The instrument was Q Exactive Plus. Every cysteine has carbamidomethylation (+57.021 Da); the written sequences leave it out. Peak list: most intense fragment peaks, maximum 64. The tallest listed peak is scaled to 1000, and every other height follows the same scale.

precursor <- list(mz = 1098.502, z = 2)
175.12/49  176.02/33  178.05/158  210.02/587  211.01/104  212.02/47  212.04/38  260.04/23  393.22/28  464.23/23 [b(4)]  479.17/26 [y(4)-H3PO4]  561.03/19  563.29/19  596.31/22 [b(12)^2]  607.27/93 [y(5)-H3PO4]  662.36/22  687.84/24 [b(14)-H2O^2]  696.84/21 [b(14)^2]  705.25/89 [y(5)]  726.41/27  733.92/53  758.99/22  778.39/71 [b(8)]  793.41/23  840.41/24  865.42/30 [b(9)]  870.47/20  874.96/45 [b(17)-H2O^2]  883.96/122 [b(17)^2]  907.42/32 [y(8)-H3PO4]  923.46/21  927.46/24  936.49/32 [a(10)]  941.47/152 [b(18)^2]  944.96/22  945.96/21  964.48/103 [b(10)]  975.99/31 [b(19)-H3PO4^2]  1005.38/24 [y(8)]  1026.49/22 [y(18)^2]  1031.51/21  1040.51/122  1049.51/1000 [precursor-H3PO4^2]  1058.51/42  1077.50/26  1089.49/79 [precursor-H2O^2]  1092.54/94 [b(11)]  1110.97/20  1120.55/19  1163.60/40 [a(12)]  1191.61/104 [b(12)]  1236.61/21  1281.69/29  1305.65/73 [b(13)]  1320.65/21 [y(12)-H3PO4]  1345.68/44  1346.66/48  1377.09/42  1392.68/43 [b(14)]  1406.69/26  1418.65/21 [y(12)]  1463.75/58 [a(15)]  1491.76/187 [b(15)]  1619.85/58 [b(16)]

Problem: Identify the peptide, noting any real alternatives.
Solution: GSYRGGSISVQVNSVKFDS[Phospho]E [0.99]

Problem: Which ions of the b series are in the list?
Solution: b4, b8, b9, b10, b11, b12, b13, b14, b15, b16, b17 and b18.

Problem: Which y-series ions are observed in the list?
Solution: y5, y8, y12 and y18.